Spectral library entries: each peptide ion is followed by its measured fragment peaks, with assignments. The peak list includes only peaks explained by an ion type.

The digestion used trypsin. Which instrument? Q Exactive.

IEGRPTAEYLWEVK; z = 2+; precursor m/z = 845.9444
147.11 45 y1
159.09 64 imm(W)
246.18 93 y2
316.13 13 internal-WE
357.21 15 y3-H2O
375.22 7 y3
456.25 14 b4
561.30 17 y4
723.35 13 b12^2+
724.88 57 y12^2+
854.43 16 b8
1017.50 37 b9
1130.58 100 b10
1235.63 6 y10
1316.65 45 b11
1445.69 100 b12
1544.76 24 b13
Probability correct: 99%